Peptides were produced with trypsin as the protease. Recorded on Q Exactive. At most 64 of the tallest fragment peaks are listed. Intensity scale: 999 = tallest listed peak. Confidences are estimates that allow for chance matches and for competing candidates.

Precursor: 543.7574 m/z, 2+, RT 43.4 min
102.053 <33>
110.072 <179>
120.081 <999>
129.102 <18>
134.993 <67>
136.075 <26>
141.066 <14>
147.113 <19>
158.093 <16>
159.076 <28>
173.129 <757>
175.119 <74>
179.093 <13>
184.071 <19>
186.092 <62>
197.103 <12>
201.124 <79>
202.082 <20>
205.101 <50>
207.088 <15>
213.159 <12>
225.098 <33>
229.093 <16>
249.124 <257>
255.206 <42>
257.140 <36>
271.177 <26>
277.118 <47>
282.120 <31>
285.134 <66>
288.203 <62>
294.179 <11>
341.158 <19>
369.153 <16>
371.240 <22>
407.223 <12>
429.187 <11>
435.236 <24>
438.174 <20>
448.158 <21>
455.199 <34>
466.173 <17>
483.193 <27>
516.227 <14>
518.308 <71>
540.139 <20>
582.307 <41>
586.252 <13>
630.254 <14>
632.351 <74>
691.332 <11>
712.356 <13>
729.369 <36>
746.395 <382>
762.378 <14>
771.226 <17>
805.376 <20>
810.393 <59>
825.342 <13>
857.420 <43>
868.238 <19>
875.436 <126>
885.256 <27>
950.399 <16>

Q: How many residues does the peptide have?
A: Residue count: 8.

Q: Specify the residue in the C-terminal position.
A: Arginine (R)

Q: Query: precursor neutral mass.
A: Mass (neutral) 1085.500 Da, computed as (m/z − 1.00728) × 2.

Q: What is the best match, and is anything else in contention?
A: FENNFM(+15.99)LR
P(correct): 0.99

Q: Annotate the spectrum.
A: 120.081 = F immonium | 158.093 = y1-NH3+ | 175.119 = y1+ | 249.124 = a2+ | 271.177 = y2-NH3+ | 277.118 = b2+ | 288.203 = y2+ | 371.240 = y3-CH4SO+ | 435.236 = y3+ | 518.308 = y4-CH4SO+ | 582.307 = y4+ | 632.351 = y5-CH4SO+ | 746.395 = y6-CH4SO+ | 810.393 = y6+ | 875.436 = y7-CH4SO+

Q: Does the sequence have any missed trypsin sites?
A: None.

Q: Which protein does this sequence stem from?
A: Lipoprotein (HMPREF9195_00144, A0AA87TG13, Treponema medium), residues 46 to 53.

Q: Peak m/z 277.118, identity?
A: Peak m/z 277.118 -> b2+: the first 2 residues (FE), charge 1+.